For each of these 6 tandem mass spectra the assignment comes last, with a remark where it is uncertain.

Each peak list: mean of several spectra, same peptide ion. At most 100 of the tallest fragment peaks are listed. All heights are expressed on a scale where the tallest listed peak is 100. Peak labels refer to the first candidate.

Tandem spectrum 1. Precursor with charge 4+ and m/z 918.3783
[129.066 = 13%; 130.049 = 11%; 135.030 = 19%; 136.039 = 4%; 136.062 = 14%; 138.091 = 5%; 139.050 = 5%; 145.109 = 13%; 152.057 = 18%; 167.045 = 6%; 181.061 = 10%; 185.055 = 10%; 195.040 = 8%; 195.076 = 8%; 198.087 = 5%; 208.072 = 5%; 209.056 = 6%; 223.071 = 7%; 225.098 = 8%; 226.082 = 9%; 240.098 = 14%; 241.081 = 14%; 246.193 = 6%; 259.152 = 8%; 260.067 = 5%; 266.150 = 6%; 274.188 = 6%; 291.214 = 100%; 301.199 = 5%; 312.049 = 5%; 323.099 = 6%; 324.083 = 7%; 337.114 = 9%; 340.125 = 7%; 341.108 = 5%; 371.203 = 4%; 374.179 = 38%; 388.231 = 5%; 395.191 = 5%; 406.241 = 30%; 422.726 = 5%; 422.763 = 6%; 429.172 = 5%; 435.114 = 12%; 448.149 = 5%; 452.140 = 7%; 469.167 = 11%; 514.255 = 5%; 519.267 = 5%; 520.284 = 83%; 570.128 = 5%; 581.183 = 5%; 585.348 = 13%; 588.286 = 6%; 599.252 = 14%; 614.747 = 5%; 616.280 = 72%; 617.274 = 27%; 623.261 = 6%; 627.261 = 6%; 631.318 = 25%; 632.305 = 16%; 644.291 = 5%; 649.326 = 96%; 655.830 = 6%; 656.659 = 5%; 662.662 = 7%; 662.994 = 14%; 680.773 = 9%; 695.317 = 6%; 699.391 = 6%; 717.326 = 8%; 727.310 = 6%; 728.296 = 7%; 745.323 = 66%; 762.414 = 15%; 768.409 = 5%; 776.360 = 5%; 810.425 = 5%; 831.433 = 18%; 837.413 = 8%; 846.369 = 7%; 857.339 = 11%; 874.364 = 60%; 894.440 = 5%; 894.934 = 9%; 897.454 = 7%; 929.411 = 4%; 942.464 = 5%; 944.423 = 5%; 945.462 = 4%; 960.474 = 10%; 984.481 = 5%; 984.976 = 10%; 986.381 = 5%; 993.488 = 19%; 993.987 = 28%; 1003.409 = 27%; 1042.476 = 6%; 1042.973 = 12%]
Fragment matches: 145.109 [tag ion], 259.152 [b1], 274.188 [y1-NH3], 291.214 [y1], 374.179 [b2], 388.231 [y2-H2O], 406.241 [y2], 520.284 [y3], 585.348 [int PTNK[iTRAQ4plex]], 588.286 [a4], 599.252 [b4-NH3], 616.280 [b4], 617.274 [b4 M+1], 631.318 [y4-H2O], 632.305 [y4-NH3], 649.326 [y4], 699.391 [int PTNK[iTRAQ4plex]N], 717.326 [a5], 727.310 [b5-H2O], 728.296 [b5-NH3], 745.323 [b5], 762.414 [y5], 831.433 [y6-H3PO4], 846.369 [a6], 857.339 [b6-NH3], 874.364 [b6], 929.411 [y6], 960.474 [y7-H3PO4], 986.381 [b7-NH3], 1003.409 [b7], 1042.476 [y15-H3PO4^2], 1042.973 [y15-H3PO4^2 M+1]
Proposed sequence: [iTRAQ4plex]-NDQNEEEQNDEPTNK[iTRAQ4plex]NS[Phospho]EEES[Phospho]IENDK[iTRAQ4plex]
ID confidence: likely, 75%
Could also be: [iTRAQ4plex]-NDQNEEEQNDEPT[Phospho]NK[iTRAQ4plex]NSEEES[Phospho]IENDK[iTRAQ4plex], unlikely, 20%
The peaks do not settle the modification site.

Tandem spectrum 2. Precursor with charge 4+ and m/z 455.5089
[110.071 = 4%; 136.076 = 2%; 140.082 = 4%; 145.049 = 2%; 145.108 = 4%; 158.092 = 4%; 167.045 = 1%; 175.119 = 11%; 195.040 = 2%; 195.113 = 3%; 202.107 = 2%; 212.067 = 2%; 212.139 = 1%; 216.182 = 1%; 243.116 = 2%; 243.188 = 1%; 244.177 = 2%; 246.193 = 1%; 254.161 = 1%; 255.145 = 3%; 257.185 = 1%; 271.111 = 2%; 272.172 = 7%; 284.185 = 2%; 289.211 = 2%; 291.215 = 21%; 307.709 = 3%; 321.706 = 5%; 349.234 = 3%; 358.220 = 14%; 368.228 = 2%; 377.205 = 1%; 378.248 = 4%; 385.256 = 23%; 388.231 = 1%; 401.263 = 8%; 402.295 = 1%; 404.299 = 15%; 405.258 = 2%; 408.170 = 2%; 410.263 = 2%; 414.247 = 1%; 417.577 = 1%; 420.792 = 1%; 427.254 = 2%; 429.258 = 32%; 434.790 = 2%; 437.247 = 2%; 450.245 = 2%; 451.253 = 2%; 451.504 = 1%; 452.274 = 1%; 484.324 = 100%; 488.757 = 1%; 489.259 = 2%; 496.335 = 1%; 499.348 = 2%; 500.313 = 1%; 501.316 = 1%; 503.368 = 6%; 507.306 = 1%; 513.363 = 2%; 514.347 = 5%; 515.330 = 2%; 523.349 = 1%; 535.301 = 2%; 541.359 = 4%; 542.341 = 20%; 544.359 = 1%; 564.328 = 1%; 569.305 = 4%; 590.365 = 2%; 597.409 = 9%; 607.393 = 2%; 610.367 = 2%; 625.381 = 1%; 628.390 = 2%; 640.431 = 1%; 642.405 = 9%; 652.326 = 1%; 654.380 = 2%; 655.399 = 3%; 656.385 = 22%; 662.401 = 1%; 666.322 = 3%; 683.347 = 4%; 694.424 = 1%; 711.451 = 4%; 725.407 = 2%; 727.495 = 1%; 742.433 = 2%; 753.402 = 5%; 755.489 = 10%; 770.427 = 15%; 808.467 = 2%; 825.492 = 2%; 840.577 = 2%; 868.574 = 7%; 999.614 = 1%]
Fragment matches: 110.071 [imm(H)], 136.076 [imm(Y)], 145.108 [tag ion], 257.185 [b3^2], 291.215 [y1], 321.706 [b4^2], 378.248 [b5^2], 417.577 [b9^3], 434.790 [b6^2], 437.247 [y2-NH3], 451.253 [precursor-NH3^4], 451.504 [precursor-NH3^4 M+1], 496.335 [b3-NH3], 500.313 [b7^2], 513.363 [b3], 569.305 [y3], 625.381 [b4-NH3], 642.405 [b4], 666.322 [y4-NH3], 683.347 [y4], 727.495 [a5], 755.489 [b5], 840.577 [a6], 868.574 [b6], 999.614 [b7]
Proposed sequence: [iTRAQ4plex]-RLVELLMHNDYK[iTRAQ4plex]
ID confidence: confident, 99%
Could also be: none in contention

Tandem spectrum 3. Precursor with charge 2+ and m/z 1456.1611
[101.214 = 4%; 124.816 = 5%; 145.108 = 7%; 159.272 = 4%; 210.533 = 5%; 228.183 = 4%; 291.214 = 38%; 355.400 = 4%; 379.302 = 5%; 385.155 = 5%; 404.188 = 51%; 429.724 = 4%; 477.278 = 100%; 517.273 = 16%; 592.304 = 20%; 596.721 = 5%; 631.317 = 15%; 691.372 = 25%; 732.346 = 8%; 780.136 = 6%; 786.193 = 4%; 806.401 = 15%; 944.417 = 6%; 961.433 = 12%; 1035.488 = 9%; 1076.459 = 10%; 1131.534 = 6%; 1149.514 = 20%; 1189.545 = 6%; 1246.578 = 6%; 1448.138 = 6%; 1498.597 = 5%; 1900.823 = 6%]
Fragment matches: 145.108 [tag ion], 291.214 [y1], 404.188 [b3], 477.278 [y3], 517.273 [b4], 592.304 [y4], 631.317 [b5], 691.372 [y5], 806.401 [y6], 961.433 [b8], 1076.459 [b9], 1149.514 [y9]
Proposed sequence: [iTRAQ4plex]-SGDINTNDDK[iTRAQ4plex]NNADNNDDVDGEK[iTRAQ4plex]
ID confidence: confident, 99%
Could also be: none in contention

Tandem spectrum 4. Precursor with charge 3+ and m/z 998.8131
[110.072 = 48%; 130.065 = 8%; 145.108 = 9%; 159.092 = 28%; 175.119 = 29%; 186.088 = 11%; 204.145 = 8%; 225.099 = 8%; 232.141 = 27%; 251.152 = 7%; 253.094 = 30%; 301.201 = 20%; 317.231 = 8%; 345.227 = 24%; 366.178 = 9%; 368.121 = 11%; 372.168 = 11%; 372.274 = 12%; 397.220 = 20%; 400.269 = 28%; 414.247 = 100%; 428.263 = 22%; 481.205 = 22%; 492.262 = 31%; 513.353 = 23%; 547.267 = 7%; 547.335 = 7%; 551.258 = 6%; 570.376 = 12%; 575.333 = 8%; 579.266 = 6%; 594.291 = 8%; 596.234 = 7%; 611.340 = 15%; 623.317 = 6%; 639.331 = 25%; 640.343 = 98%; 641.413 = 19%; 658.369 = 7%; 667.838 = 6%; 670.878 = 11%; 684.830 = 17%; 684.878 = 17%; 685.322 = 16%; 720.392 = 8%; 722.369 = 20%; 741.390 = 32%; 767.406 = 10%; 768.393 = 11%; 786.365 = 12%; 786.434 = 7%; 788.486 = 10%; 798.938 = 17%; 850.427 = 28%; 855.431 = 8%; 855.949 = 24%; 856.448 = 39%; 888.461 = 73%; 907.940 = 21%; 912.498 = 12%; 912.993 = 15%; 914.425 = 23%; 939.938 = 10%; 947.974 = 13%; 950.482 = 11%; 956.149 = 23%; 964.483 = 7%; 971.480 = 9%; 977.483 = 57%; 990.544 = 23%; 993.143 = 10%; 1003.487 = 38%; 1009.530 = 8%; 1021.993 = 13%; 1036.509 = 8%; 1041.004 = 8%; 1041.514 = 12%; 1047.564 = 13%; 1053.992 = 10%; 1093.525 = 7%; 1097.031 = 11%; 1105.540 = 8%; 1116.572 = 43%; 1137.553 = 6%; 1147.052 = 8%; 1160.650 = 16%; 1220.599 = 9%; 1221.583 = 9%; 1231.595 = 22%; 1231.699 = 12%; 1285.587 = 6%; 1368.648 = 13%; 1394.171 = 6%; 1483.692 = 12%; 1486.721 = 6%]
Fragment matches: 110.072 [imm(H)], 145.108 [tag ion], 159.092 [imm(W)], 175.119 [y1], 186.088 [int GQ], 204.145 [a1], 225.099 [int DH-CO], 232.141 [b1], 253.094 [int DH], 317.231 [a2], 345.227 [b2], 366.178 [int LDH], 368.121 [int DHD], 372.168 [int QWG], 397.220 [y4-NH3], 414.247 [y4], 428.263 [b3-CH4SO], 481.205 [int LDHD], 492.262 [b3], 575.333 [b4-CH4SO], 611.340 [a4], 623.317 [y6-NH3], 639.331 [b4], 640.343 [y6], 684.830 [y12^2], 685.322 [y12^2 M+1], 722.369 [b5-CH4SO], 741.390 [y7], 786.365 [b5], 850.427 [b6-CH4SO], 855.431 [y15^2], 888.461 [y8], 914.425 [b6], 939.938 [b14^2], 947.974 [y17^2], 977.483 [precursor-CH4SO^3], 993.143 [precursor-NH3^3], 1003.487 [y9], 1036.509 [b7-CH4SO], 1041.004 [y18^2], 1041.514 [y18^2 M+1], 1053.992 [b16^2], 1093.525 [b8-CH4SO], 1116.572 [y10], 1221.583 [b9-CH4SO], 1231.595 [y11], 1285.587 [b9], 1368.648 [y12], 1483.692 [y13]
Proposed sequence: [iTRAQ4plex]-SLM[Oxidation]FM[Oxidation]QWGQLLDHDLDFTPEPAAR
ID confidence: confident, 99%
Could also be: none in contention

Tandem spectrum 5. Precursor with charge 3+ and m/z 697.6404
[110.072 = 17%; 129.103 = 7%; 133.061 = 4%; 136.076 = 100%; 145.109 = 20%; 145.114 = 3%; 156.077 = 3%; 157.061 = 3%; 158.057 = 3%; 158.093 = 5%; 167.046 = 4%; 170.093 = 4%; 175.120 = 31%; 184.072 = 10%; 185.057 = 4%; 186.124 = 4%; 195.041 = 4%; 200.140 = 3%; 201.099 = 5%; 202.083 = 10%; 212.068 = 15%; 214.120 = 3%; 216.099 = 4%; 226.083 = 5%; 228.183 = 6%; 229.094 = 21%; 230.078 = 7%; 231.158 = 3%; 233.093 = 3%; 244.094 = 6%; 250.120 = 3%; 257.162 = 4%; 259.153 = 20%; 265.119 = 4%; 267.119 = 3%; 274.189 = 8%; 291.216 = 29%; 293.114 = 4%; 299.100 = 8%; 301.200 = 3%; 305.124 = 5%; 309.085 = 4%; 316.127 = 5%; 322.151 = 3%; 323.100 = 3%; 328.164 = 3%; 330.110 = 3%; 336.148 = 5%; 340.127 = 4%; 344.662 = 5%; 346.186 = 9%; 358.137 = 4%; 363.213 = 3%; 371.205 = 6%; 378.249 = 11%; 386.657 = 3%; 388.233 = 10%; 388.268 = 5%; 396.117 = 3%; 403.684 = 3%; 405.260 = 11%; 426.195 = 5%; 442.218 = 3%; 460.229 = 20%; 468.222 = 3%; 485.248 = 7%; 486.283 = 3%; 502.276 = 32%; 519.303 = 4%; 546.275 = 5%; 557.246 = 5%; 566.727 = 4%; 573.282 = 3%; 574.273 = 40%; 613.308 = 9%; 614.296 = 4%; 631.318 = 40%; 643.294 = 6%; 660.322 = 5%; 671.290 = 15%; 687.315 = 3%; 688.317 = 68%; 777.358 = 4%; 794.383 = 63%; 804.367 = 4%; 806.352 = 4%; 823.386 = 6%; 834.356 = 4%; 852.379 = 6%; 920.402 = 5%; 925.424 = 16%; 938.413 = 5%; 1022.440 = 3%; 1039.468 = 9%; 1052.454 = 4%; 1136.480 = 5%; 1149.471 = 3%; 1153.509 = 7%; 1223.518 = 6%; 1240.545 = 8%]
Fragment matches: 136.076 [imm(Y)], 145.109 [tag ion], 158.093 [y1-NH3], 175.120 [y1], 184.072 [int SN-H2O], 186.124 [int NV-CO], 201.099 [int NN-CO], 202.083 [int SN], 214.120 [int NV], 216.099 [int EN-CO], 226.083 [int EN-H2O], 229.094 [int NN], 231.158 [a1], 244.094 [int EN], 257.162 [y2-NH3], 259.153 [b1], 265.119 [int YE-CO], 274.189 [y2], 293.114 [int YE], 316.127 [int SNN], 328.164 [int NNV], 340.127 [int ENN-H2O], 346.186 [b2], 358.137 [int ENN], 371.205 [y3-NH3], 388.233 [y3], 442.218 [b3-H2O], 460.229 [b3], 485.248 [y4-NH3], 502.276 [y4], 546.275 [a4], 557.246 [b4-NH3], 574.273 [b4], 613.308 [y5-H2O], 614.296 [y5-NH3], 631.318 [y5], 660.322 [a5], 671.290 [b5-NH3], 688.317 [b5], 777.358 [y6-NH3], 794.383 [y6], 834.356 [b6-NH3], 920.402 [b7-H2O], 925.424 [y7], 938.413 [b7], 1022.440 [y8-NH3], 1039.468 [y8], 1052.454 [b8], 1136.480 [y9-NH3], 1149.471 [b9-NH3], 1153.509 [y9], 1223.518 [y10-NH3], 1240.545 [y10]
Proposed sequence: [iTRAQ4plex]-NSNNNYSNNMYENNVR
ID confidence: confident, 99%
Could also be: none in contention

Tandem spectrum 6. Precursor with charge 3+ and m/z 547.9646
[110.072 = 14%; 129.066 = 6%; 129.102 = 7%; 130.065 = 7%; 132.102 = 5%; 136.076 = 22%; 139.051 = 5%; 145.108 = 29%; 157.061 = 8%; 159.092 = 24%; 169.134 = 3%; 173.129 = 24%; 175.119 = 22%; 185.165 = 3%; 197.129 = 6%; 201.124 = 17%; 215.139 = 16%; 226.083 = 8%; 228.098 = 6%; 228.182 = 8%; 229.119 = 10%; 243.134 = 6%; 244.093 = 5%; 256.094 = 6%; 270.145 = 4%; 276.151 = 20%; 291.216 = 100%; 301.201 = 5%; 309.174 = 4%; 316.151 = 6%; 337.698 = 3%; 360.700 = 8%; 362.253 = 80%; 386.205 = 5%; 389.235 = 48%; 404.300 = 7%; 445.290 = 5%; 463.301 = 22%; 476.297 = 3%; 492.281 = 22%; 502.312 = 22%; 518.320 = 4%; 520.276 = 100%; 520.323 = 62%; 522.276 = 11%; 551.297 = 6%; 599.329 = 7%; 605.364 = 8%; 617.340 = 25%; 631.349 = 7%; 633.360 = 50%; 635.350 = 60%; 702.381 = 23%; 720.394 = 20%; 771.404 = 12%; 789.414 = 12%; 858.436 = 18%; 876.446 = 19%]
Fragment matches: 145.108 [tag ion], 173.129 [int LS-CO], 201.124 [int LS], 229.119 [int LD], 276.151 [b1], 291.216 [y1], 309.174 [y5-H2O^2], 316.151 [int SLD], 362.253 [y2], 389.235 [b2], 445.290 [y3-H2O], 463.301 [y3], 492.281 [a3], 502.312 [y4-H2O], 520.276 [b3], 520.323 [y4], 605.364 [a4], 617.340 [y5-H2O], 633.360 [b4], 635.350 [y5], 702.381 [b5-H2O], 720.394 [b5], 789.414 [b6-H2O], 876.446 [b7-H2O]
Proposed sequence: [iTRAQ4plex]-MLMLSSSLDGTAK[iTRAQ4plex]
ID confidence: confident, 99%
Could also be: none in contention

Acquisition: Taxonomy: Plasmodium falciparum. Ion dissociation was performed by HCD.